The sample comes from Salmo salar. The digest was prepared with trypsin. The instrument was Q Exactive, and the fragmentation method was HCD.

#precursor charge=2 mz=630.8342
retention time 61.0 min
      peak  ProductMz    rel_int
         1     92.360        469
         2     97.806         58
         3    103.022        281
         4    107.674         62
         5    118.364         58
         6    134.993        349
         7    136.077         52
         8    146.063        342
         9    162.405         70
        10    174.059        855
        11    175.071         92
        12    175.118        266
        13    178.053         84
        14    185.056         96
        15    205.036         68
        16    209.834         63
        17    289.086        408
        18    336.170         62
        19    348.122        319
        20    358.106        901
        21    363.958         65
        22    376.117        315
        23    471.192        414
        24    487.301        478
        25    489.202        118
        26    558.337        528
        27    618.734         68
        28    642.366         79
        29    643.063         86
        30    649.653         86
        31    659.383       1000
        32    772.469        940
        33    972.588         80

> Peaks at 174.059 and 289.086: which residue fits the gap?
The step is 115.027; aspartate (D) has residue mass 115.027 and matches it.

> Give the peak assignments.
* 146.063 = a1
* 174.059 = b1
* 175.118 = y1
* 289.086 = b2
* 348.122 = a3
* 358.106 = b3-H2O
* 376.117 = b3
* 471.192 = b4-H2O
* 487.301 = y4
* 489.202 = b4
* 558.337 = y5
* 659.383 = y6
* 772.469 = y7
* 972.588 = y9

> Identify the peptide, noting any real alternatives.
{"(ac)-MDSLLTAAQIR": "99%"}

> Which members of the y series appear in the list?
y1, y4, y5, y6, y7 and y9.

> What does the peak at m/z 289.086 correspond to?
The peak at m/z 289.086 belongs to b2, i.e. the first 2 residues (MD), charge 1+.